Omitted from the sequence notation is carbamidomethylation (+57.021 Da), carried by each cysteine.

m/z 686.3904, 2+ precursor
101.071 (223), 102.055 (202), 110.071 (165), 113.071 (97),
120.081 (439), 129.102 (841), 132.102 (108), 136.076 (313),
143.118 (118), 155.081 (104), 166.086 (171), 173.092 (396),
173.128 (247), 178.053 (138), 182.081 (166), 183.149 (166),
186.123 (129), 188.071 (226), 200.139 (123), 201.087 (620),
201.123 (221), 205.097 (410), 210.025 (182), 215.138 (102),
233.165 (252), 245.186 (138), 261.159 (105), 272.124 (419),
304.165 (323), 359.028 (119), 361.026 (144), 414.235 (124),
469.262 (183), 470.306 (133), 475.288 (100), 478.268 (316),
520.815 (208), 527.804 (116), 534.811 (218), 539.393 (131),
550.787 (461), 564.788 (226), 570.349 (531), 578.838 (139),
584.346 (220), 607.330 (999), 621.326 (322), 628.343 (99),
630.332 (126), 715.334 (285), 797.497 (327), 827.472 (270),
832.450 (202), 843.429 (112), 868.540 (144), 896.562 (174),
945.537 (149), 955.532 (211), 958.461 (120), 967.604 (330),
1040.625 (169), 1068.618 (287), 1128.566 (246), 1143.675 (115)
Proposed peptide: AEAVTRAKQIVW (firm)
Mods: none
Chemical formula: C62H102N18O17
Calculated mass: 1370.7670 Da
Precursor mass error: -0.6 ppm
Source protein: Phosphoglycerate kinase 1 (PGK1, P00558)
Residues: 325-336
Protein's organism: Homo sapiens
Observed mass: 1370.766 Da
Assignments: 205.097 (y1), 304.165 (y2), 201.087 (b2), 272.124 (b3), 628.343 (b6), 827.472 (b8), 414.235 (b8^2), 955.532 (b9), 478.268 (b9^2), 1068.618 (b10), 534.811 (b10^2), 584.346 (b11^2), 469.262 (b9-H2O^2), 173.092 (a2), 1040.625 (a10), 101.071 (Imm-Q), 102.055 (Imm-E)
Probable second peptide in the scan: KVVVLGSGGVGKSAL, charge 2, m/z 685.92; its peaks: 132.102 (y1), 475.288 (y5), 539.393 (b5), 832.450 (y10), 945.537 (y11), 1143.675 (y13)

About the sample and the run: Organism(s): Homo sapiens. Protein digestion was performed with chymotrypsin. MS/MS on Q Exactive Plus, fragmentation by HCD.